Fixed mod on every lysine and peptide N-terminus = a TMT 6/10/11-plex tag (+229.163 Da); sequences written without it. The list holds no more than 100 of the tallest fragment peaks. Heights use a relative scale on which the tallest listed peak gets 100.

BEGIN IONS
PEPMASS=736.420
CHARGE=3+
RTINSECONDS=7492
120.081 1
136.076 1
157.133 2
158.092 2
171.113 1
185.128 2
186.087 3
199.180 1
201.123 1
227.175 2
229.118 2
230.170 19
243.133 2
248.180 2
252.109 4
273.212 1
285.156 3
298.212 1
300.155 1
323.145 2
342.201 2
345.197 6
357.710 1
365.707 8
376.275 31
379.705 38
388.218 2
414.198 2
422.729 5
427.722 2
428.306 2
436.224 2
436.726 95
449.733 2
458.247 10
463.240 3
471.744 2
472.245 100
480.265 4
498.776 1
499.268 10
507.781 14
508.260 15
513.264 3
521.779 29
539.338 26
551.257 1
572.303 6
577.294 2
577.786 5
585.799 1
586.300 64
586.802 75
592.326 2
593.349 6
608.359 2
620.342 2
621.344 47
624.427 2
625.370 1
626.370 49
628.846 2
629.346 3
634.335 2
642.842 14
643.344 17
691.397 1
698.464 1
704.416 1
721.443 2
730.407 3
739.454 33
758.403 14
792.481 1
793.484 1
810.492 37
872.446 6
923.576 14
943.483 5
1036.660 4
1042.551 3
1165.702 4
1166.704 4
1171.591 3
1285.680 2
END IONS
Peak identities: imm. Y = 136.076, internal-IA-CO = 157.133, internal-NA-CO = 158.092, internal-AV = 171.113, internal-IA = 185.128, internal-NA = 186.087, internal-LI-CO = 199.180, internal-LS = 201.123, internal-LI = 227.175, internal-VE = 229.118, tag ion = 230.170, internal-EL = 243.133, internal-HN = 252.109, internal-NAV = 285.156, internal-LIA = 298.212, internal-AVE = 300.155, internal-HNA = 323.145, internal-VEL = 342.201, b1 = 345.197, y1 = 376.275, b4++ = 379.705, internal-NAVE = 414.198, b5-H2O++ = 427.722, b5++ = 436.726, b6-H2O++ = 463.240, b6++ = 472.245, a2 = 480.265, b2 = 508.260, b7-NH3++ = 513.264, b7++ = 521.779, y2 = 539.338, b8-H2O++ = 577.294, b8-NH3++ = 577.786, b8++ = 586.300, b8++ M+1 = 586.802, a3 = 593.349, y3-H2O = 608.359, b3 = 621.344, y3 = 626.370, b9-NH3++ = 634.335, b9++ = 642.842, b9++ M+1 = 643.344, y4-H2O = 721.443, a4 = 730.407, y4 = 739.454, b4 = 758.403, y5-H2O = 792.481, y5-H2O M+1 = 793.484, y5 = 810.492, b5 = 872.446, y6 = 923.576, b6 = 943.483, y7 = 1036.660, b7 = 1042.551, y8 = 1165.702, y8 M+1 = 1166.704, b8 = 1171.591
Possible identities:
1. DYLHNAVELIALSYK | 0.99
Modifications: only the fixed ones; Calculated monoisotopic mass: 2206.2403 Da; Bond coverage: 14 of 14; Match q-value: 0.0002; Taxon: Drosophila melanogaster; Measured neutral mass: 2206.238 Da; Stretches of unproven order: none

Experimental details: Organism(s): Drosophila melanogaster. Thoraces (50 per sample) homogenised in 8 M urea, LysC/trypsin digestion, TMT 10-plex labelling, pooled, basic pH reverse-phase fractionation, acidic pH C18 nanoLC-MS/MS on Orbitrap Fusion, data-dependent HCD. Digest: trypsin. Instrument and fragmentation method: Orbitrap Fusion, HCD.